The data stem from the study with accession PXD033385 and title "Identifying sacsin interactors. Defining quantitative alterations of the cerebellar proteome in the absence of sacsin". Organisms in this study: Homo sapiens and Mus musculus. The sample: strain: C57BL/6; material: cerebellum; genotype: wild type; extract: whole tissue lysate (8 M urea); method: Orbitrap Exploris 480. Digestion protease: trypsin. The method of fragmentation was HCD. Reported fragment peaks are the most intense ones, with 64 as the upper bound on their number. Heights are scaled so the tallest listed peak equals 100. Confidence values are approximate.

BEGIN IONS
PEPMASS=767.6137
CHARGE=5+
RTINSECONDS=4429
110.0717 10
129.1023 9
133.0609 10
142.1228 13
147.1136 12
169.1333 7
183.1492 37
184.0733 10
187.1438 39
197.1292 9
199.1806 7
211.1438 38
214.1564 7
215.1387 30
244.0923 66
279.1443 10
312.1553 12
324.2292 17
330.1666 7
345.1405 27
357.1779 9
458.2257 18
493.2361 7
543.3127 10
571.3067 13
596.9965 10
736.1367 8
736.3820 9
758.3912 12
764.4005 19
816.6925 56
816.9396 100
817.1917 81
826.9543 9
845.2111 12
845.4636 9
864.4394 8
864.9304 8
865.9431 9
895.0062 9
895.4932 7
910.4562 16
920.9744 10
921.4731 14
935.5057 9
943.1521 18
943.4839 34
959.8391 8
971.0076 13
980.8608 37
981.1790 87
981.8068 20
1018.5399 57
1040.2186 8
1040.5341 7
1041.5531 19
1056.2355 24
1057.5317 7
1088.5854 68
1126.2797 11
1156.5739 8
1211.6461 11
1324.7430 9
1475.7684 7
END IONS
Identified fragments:
147.1136 → y1+
935.5057 → y7+
1211.6461 → y9+
1324.7430 → y10+
596.9965 → y14+++
943.1521 → y22+++
1018.5399 → y24+++
1056.2355 → y25+++
1088.5854 → y26+++
1126.2797 → y27+++
215.1387 → b2+
330.1666 → b3+
458.2257 → b4+
571.3067 → b5+
129.1023 → y1-H2O+
197.1292 → b2-H2O+
312.1553 → b3-H2O+
187.1438 → a2+
543.3127 → a5+
324.2292 → LPL internal
345.1405 → TDQ internal
357.1779 → DQL internal
110.0717 → imm. H
943.4839 → y22+++ isotope
Best match: LTDQLPLIIVC(cam)DRFDFVHDLVLYLYRNNLQK [high]
Molecular formula: C177H277N45O48S | Precursor mass error: -0.4 ppm | Share of listed intensity explained: 36% | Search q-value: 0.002 | Observed mass: 3833.032 Da